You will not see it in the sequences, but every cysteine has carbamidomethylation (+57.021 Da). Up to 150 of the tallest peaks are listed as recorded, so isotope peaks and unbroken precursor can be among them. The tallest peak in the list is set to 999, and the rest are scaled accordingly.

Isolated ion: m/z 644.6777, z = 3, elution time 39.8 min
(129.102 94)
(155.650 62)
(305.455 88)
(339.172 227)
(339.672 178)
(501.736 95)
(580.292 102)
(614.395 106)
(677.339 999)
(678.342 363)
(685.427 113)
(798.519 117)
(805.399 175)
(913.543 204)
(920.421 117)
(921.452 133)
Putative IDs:
* LKSSVVALDVDQPGANYR (0.90)
Modified residues: none | Error: +0.0 ppm | Bond coverage: 8 of 17 | Source protein: Zinc finger protein 217 (ZNF217, O75362) | Location: 920-937 | Precursor neutral mass: 1931.011 Da | Residues whose order the peaks leave open: L1-V6, G14-R18
Interpreted peaks: y6^2 (339.172), y6^2 isotope (339.672), y9-NH3^2 (501.736), y5 (580.292), b6 (614.395), y6 (677.339), y6 isotope (678.342), b7 (685.427), b8 (798.519), y7 (805.399), b9 (913.543), y8 (920.421)

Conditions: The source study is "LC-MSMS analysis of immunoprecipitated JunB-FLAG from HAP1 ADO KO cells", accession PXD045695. This one is from Homo sapiens. The sample: strain: HAP1; material: cells; genotype: ADO knockout, transfected with JUNB-FLAG plasmid; health: chronic myelogenous leukemia derived cell line; treatment: non-targeting control siRNA; dose: 25 nM siRNA; medium: IMDM; extract: JUNB-FLAG immunoprecipitation (Flag-Trap), Arg-C digest. Acquisition: HCD on Orbitrap Eclipse.